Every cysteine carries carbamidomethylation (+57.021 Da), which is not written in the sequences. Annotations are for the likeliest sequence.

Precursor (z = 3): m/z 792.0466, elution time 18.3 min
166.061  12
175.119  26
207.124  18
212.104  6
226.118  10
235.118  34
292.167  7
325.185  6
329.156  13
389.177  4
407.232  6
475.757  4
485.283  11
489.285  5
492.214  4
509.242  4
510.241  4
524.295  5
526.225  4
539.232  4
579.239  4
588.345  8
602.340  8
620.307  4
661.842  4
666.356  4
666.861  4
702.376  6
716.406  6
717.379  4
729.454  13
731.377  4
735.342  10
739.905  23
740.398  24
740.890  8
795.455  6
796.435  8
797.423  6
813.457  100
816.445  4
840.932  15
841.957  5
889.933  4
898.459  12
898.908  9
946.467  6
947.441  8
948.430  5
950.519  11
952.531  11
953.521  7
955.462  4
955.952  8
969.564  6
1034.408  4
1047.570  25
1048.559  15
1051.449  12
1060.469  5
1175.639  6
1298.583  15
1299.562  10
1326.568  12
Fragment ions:
175.119  y1+
739.905  y13++
840.932  y15++
898.459  y16++
952.531  y8-NH3+
485.283  y8++
226.118  int(GAP)
947.441  y17-NH3++
602.340  y10++
955.952  y17++
325.185  int(PQV)
969.564  y8+
797.423  y14++
666.861  y12++ iso1
579.239  b5+
731.377  y13-NH3++
666.356  y12++
889.933  y16-NH3++
Assignment: GDYKDN[Deamidated]SDFGAPHPQVQSVRR (90%)
Elemental formula: C101H152N32O35; Theoretical neutral mass: 2373.1098 Da; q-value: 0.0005; From protein: Beta-crystallin B2 (Crybb2, P62696); Location: 169-189; Taxon: Mus musculus; Order not fixed by the main ion series: G1-K4, G10-A11, P12-H13, P14-R20

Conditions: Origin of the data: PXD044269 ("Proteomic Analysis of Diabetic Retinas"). Species sampled: Mus musculus. Digestion was done with trypsin. Spectra were acquired by HCD fragmentation; the instrument was LTQ Orbitrap Velos.